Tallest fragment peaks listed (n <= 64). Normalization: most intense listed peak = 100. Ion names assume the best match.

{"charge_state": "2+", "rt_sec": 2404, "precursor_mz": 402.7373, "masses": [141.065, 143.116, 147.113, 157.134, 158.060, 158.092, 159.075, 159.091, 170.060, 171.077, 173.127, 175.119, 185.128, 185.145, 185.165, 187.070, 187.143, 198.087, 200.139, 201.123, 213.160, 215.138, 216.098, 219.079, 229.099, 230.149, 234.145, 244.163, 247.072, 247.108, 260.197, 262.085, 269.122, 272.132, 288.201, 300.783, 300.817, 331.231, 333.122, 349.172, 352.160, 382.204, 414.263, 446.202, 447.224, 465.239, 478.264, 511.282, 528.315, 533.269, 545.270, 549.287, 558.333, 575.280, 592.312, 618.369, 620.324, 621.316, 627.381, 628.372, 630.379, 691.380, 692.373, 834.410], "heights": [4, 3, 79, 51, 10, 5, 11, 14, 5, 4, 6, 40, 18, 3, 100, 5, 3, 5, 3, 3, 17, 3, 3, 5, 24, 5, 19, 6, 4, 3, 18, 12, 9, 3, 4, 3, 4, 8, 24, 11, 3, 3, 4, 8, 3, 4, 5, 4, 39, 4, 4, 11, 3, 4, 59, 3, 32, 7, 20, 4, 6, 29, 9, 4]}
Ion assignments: {"y_1 +K": 147.113, "y_2 +L": 260.197, "y_3 +A": 331.231, "y_4 +M(+15.99)": 478.264, "y_5 +N": 592.312, "y_6 +V": 691.380, "b_2 +LV": 213.160, "b_5 +NM(+15.99)A": 545.270, "y_5-CH4SO": 528.315, "y_5-NH3": 575.280, "y_6-CH4SO": 627.381, "a_2": 185.165, "NM(+15.99)A internal": 333.122}
First choice: LVNM(+15.99)ALK
Estimated confidence: very strong, 99%
Formula: C35H65N9O10S
Error: +3.1 ppm
Explained intensity: 49%
Cleavages seen: 6 of 6
Order taken from the database: none

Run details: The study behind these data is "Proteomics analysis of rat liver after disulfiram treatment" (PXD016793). Sample origin: Rattus norvegicus. Recorded for this sample: strain: Sprague-Dawley; material: liver; treatment: disulfiram; dose: 100 mg/kg body weight; medium: standard diet; time: 12 weeks. Proteins were cut into peptides with trypsin. Measured on Q Exactive (HCD).